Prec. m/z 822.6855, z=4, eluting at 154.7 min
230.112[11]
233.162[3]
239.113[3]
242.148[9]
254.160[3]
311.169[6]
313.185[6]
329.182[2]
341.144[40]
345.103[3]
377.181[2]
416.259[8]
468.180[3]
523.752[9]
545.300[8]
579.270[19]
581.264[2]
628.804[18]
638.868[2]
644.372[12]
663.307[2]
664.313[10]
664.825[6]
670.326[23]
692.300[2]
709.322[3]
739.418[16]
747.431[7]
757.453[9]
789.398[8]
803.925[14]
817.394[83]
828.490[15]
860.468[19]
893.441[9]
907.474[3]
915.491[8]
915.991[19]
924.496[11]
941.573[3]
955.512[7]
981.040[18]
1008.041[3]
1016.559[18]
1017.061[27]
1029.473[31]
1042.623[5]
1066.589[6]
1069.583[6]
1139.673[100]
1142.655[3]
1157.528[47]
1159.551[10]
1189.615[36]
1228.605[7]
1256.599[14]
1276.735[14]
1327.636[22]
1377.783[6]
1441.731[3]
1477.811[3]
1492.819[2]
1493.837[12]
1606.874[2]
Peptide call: RPWTEFPDQVAIQLNDTHPTLAIVELQR (confidence 99%)
Mods: none; Calculated mass: 3286.7099 Da; Error: +0.9 ppm; Intensity explained: 78%; Cleavages seen: 20 of 27; From protein: Glycogen phosphorylase (GPH1, P06738); Measured neutral mass: 3286.713 Da; Stretches of unproven order: R1-P2, W3-E5, P7-D8, N15-D16, L26-R28
Peak labels:
- 416.259: y3
- 545.300: y4
- 644.372: y5
- 757.453: y6
- 828.490: y7
- 941.573: y8
- 1042.623: y9
- 1139.673: y10
- 1276.735: y11
- 638.868: y11++
- 1377.783: y12
- 803.925: y14++
- 860.468: y15++
- 924.496: y16++
- 981.040: y17++
- 1016.559: y18++
- 254.160: b2
- 670.326: b5
- 817.394: b6
- 1029.473: b8
- 1157.528: b9
- 579.270: b9++
- 1256.599: b10
- 628.804: b10++
- 1327.636: b11
- 915.491: y16-H2O++
- 915.991: y16-NH3++
- 1008.041: y18-NH3++
- 789.398: a6
- 1228.605: a10
- 239.113: internal TH
- 242.148: internal IQ
- 313.185: internal AIQ
- 341.144: internal PDQ
- 468.180: internal NDTH
- 1017.061: y18++ 13C

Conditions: Species: Saccharomyces cerevisiae. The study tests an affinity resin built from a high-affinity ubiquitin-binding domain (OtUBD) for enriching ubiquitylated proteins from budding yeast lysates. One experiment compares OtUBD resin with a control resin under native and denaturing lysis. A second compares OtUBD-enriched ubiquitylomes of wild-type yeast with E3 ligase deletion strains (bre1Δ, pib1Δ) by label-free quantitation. Sample conditions: material: whole cell lysate, affinity pulldown eluate; medium: YPD; time: mid-exponential phase. Proteins were proteolysed with trypsin. Run on Q Exactive.